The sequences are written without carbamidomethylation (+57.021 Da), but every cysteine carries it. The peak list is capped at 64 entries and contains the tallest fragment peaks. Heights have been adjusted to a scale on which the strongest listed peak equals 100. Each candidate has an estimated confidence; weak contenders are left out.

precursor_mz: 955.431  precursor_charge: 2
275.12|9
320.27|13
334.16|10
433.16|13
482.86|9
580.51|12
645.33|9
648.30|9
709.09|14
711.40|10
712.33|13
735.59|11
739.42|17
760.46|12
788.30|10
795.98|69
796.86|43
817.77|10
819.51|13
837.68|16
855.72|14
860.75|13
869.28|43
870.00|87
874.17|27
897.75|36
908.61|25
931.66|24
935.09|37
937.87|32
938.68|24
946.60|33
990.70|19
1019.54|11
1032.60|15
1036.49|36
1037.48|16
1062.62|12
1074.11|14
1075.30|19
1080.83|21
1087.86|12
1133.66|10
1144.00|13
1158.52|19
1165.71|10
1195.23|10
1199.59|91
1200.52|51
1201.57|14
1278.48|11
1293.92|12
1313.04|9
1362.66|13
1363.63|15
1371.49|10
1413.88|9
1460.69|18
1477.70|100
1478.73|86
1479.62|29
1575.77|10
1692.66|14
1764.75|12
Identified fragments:
| m/z | ion |
|---|---|
| 645.33 | y6 |
| 760.46 | y7 +D |
| 1036.49 | y9 +EM[+15.9949] |
| 1199.59 | y10 +Y |
| 1362.66 | y11 +Y |
| 1477.70 | y12 +D |
| 739.42 | y12 2+ |
| 795.98 | y13 2+ +I |
| 869.28 | y14 2+ +F |
| 320.27 | b3 +TAF |
| 433.16 | b4 +I |
| 711.40 | b6 +DY |
| 1692.66 | b14 |
| 1019.54 | y9-NH3 |
| 1460.69 | y12-NH3 |
| 946.60 | parent-H2O 2+ |
| 1037.48 | y9 isotope |
| 1200.52 | y10 isotope |
| 1478.73 | y12 isotope |
Best hit: TAFIDYYEM[+15.9949]DDALQAK
Estimated probability: 99%
Mods: oxidation on M9
Elemental formula: C85H124N18O30S
Matched intensity: 45%
Bonds covered: 9 of 15
Observed mass: 1908.847 Da
Stretches of unproven order: T1-A2, E8-M9, D11-Q14, A15-K16

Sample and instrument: This sample is of Arabidopsis thaliana origin. Proteins were proteolysed with trypsin. Measured on LTQ Orbitrap Velos. Expect fragment mass errors of up to 0.5 m/z.